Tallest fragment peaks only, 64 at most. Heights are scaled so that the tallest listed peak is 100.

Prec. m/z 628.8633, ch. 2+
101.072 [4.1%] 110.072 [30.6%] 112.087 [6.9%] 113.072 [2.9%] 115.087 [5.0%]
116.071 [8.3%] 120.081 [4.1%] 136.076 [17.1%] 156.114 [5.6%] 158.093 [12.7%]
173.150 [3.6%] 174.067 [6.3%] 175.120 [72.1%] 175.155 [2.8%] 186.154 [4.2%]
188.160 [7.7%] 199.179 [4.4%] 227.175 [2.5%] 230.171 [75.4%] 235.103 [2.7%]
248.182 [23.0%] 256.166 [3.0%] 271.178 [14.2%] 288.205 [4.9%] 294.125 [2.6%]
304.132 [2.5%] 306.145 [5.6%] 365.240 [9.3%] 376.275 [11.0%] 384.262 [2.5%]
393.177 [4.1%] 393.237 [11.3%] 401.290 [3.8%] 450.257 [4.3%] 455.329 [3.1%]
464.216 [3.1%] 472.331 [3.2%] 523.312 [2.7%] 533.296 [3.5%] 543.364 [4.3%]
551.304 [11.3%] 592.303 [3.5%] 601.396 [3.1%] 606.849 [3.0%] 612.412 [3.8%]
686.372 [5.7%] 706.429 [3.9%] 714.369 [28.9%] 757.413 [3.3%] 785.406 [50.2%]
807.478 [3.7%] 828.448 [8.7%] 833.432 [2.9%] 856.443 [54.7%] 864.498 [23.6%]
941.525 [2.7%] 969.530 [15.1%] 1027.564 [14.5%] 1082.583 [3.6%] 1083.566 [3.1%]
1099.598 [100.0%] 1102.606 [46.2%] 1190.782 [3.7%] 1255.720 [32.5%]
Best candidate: (tmt)-YGTYAALLR, near certain, 99%
Molecular formula: C56[13C]4H94N13[15N]O15 | Calculated mass: 1255.7128 Da | Cleavages seen: 8 of 8 | Species: Mus musculus | Precursor neutral mass: 1255.712 Da | Order not shown by the fragments: none
Peak labels: imm(R-17) = 112.087, imm(Y) = 136.076, y1-17 = 158.093, y1 = 175.120, internal-LL = 227.175, intact tag = 230.171, internal-AAL = 256.166, y2-17 = 271.178, y2 = 288.205, internal-YAA = 306.145, a1 = 365.240, y3-17 = 384.262, internal-GTYA = 393.177, b1 = 393.237, y3 = 401.290, b2 = 450.257, y4 = 472.331, a3 = 523.312, b3-18 = 533.296, y5 = 543.364, b3 = 551.304, a4 = 686.372, y6 = 706.429, b4 = 714.369, a5 = 757.413, b5 = 785.406, y7 = 807.478, a6 = 828.448, b6 = 856.443, y8 = 864.498, b7 = 969.530

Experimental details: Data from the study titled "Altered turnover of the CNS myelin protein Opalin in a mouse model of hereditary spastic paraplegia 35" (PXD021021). This sample is of Mus musculus origin. Experimental condition: material: brain myelin; mixed conditions: wild type and FA2H knockout at 6, 13 and 17 months. Digestion enzyme: trypsin. Tandem mass spectra were obtained on LTQ Orbitrap Velos. Processing: isotope clusters collapsed and converted to charge 1; other peaks left as measured.